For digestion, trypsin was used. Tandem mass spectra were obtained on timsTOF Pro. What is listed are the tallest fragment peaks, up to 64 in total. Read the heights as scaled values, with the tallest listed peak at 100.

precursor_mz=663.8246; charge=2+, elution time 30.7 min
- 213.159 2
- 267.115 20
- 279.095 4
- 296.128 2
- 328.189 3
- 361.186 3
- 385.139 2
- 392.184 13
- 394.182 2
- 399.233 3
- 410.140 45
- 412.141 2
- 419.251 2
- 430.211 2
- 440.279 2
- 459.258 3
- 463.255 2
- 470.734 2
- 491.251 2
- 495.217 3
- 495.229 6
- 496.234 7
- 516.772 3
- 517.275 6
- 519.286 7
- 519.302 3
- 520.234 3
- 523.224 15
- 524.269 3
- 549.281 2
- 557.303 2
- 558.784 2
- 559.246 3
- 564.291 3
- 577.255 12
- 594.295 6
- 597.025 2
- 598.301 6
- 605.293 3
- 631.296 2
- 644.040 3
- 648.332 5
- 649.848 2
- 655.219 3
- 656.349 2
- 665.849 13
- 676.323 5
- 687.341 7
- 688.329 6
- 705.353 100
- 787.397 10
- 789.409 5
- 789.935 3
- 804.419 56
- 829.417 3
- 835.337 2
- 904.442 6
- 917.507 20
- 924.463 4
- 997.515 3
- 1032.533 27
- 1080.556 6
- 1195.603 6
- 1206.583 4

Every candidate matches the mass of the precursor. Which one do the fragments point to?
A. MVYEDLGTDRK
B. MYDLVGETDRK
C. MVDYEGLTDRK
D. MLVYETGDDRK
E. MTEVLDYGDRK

B fits best. The b and y ion matches total 6 for A, 12 for B, 4 for C, 2 for D and 2 for E.

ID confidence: 0.99
Peak annotations: 519.286 y(4), 648.332 y(5), 705.353 y(6), 804.419 y(7), 917.507 y(8), 459.258 y(8)++, 1032.533 y(9), 516.772 y(9)++, 1195.603 y(10), 598.301 y(10)++, 410.140 b(3), 523.224 b(4), 631.296 y(5)-NH3, 687.341 y(6)-H2O, 688.329 y(6)-NH3, 787.397 y(7)-NH3, 267.115 a(2), 495.229 a(4), 213.159 int(LV), 328.189 int(DLV), 392.184 int(YDL), 491.251 int(YDLV)